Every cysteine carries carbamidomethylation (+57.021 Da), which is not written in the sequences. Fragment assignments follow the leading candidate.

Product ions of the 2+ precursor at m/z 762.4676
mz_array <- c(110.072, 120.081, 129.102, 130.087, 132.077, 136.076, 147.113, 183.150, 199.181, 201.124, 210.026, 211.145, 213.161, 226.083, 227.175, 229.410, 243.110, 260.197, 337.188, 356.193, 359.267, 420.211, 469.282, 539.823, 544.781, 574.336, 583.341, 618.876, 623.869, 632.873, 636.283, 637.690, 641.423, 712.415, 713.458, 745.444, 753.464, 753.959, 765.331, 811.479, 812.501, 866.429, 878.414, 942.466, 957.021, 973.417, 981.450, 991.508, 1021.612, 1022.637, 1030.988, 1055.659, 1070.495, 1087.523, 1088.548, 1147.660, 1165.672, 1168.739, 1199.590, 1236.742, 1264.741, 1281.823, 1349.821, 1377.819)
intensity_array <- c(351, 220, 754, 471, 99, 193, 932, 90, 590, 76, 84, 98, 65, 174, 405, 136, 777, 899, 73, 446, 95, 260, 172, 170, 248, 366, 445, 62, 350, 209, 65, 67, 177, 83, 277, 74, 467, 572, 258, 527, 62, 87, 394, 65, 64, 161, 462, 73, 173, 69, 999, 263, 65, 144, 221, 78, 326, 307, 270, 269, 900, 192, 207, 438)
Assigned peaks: y1 +K 147.11; y2 +I 260.20; y3 +V 359.27; y7 713.46; y10 +SRV 1055.66; y11 +I 1168.74; y12 +L 1281.82; y12^2 641.42; b2 +NQ 243.11; b3 +L 356.19; b4 +I 469.28; b6 +SR 712.42; b7 +V 811.48; b9 +PL 1021.61; b10^2 +G 539.82; b11 +S 1165.67; b11^2 583.34; b12 +V 1264.74; b12^2 632.87; b13 +I 1377.82; y1-H2O 129.10; y1-NH3 130.09; b2-NH3 226.08; b11-H2O 1147.66; b11-H2O^2 574.34; b12-H2O^2 623.87; a12 1236.74; a13 1349.82; prec-H2O^2 753.46; prec-NH3^2 753.96; PL-CO internal 183.15; IS internal 201.12; PL internal 211.15; VI internal 213.16
Peptide: NQLISRVPLGSVIK
Match confidence: very strong
Bond coverage: 10 of 13 | From protein: Amine oxidase [flavin-containing] B (Maob, Q8BW75) | Position in protein: 283-296 | Observed mass: 1522.921 Da | Residues whose order the peaks leave open: N1-Q2, S5-R6, P8-L9
Likely co-fragmented peptide: LLVDDDRGVSEPLLETDTGDK/3 at m/z 763.05, with b2 227.18; y4 420.21; y6 636.28; y7 765.33; y8 878.41; y10 1088.55; b11 1199.59

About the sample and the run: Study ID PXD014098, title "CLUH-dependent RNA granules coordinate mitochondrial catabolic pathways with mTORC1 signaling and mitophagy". Species: Mus musculus. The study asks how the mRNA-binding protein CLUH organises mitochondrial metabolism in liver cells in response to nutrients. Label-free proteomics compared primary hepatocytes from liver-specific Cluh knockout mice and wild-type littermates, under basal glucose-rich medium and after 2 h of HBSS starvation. Recorded for this sample: material: primary hepatocytes; genotype: liver-specific Cluh knockout. The proteins had been digested by trypsin. MS/MS on Q Exactive, fragmentation by HCD.